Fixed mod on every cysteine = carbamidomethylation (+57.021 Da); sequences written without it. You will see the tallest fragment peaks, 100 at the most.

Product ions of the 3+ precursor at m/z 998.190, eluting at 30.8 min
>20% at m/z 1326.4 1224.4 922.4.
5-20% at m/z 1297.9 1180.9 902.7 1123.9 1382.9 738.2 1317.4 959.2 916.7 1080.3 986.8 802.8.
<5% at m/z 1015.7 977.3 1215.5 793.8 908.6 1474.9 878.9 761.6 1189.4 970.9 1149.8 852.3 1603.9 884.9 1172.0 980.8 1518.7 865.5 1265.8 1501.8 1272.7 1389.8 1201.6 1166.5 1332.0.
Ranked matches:
1. DLIGM[Oxidation]SNSELLTVEPLDLQFPFELKK	50%
2. DLIGM[Oxidation]SNSELITVEPLDLQFPFELKK	50%
Precursor neutral mass: 2991.548 Da
Marked peaks (first sequence):
mz,ion
761.6,y6
908.6,y7 +F
1149.8,y9 +LQ
1474.9,y12 +PLD
738.2,y12²⁺
1603.9,y13 +E
802.8,y13²⁺
852.3,y14²⁺ +V
902.7,y15²⁺ +T
959.2,y16²⁺ +L
1015.7,y17²⁺ +L
1080.3,y18²⁺ +E
1123.9,y19²⁺ +S
1180.9,y20²⁺ +N
1224.4,y21²⁺ +S
1297.9,y22²⁺ +M[Oxidation]
1326.4,y23²⁺ +G
884.9,y23³⁺
1382.9,y24²⁺ +I
1389.8,b13
1518.7,b14 +E
1317.4,y23-H2O²⁺
922.4,b17²⁺ or y24³⁺

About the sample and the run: The sample originates from Arabidopsis thaliana. Tandem affinity purification of a tagged ER protein (VAP27-1) from Arabidopsis cell suspension cultures to find interacting proteins, including the mitochondrial TraB family protein. Recorded for this sample: material: cell suspension culture; strain: PSB-D. Digestion: trypsin. The experiment used LTQ Orbitrap Velos as its mass spectrometer. Fragments were measured at unit resolution, so match them within 0.5 m/z.